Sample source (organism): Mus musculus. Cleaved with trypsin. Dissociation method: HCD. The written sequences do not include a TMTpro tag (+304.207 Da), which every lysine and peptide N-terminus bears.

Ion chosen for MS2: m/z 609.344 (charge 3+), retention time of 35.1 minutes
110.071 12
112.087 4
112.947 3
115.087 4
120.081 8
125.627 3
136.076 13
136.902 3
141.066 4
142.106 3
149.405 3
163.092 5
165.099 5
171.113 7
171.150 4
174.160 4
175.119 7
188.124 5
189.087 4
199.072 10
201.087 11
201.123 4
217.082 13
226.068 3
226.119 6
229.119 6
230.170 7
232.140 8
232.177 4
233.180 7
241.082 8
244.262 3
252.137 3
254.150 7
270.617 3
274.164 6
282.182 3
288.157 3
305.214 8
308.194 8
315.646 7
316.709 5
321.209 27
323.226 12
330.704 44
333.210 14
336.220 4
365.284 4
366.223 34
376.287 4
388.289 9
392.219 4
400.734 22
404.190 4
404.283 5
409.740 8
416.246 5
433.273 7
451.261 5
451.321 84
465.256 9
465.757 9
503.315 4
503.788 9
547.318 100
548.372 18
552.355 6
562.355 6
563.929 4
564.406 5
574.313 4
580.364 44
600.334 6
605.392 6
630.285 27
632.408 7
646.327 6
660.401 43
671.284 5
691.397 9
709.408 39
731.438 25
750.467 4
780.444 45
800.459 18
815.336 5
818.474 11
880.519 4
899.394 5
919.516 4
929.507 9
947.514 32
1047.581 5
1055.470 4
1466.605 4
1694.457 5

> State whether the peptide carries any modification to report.
No reportable modification.

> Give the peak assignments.
y1 = 451.321; y2 = 580.364; y3 = 709.408; y4 = 780.444; y10^3 = 465.256; b2 = 433.273; b3 = 547.318; b4 = 660.401; b5 = 731.438; b6 = 818.474; b7 = 947.514; y2-H2O = 562.355; y3-H2O = 691.397; b6-H2O = 800.459; b7-H2O = 929.507; a4 = 632.408; a7 = 919.516; VA internal = 171.113; SE-CO internal = 189.087; SE-H2O internal = 199.072; AE internal = 201.087; EV-CO internal = 201.123; SE internal = 217.082; EV internal = 229.119; whole tag = 305.214

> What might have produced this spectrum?
GANIASEVAEEK (0.99)